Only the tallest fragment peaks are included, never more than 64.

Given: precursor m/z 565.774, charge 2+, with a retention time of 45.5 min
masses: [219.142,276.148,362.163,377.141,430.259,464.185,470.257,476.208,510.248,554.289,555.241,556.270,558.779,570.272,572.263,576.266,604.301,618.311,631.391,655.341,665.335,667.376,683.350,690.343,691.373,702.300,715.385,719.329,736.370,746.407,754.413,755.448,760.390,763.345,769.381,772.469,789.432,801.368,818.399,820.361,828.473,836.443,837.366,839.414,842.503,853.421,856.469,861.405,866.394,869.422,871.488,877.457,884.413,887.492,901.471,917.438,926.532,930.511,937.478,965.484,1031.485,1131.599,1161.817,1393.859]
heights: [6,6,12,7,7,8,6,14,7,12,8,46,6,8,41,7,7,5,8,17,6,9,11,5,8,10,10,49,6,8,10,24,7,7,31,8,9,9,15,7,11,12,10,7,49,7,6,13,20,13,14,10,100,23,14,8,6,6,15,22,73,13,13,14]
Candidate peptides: {"VFDNVKDFF": "99%"}
Mods: none; Elemental formula: C55H75N11O15; Theoretical neutral mass: 1129.5444 Da; Matched intensity: 40%; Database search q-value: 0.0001; Protein's organism: Homo sapiens; Precursor neutral mass: 1129.533 Da; Residues whose order the peaks leave open: K6-D7
Labelled peaks: 556.270 y4, 655.341 y5 +V, 769.381 y6 +N, 884.413 y7 +D, 1031.485 y8 +F, 362.163 b3 +VFD, 476.208 b4 +N, 818.399 b7 +VKD, 965.484 b8 +F, 866.394 y7-H2O, 801.368 b7-NH3, 219.142 a2, 937.478 a8, 377.141 FDN internal

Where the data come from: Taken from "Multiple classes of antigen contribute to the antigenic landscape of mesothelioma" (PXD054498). Sample origin: Homo sapiens. Proteolytic digestion was not part of the sample preparation. Run on Bruker Daltonics timsTOF series.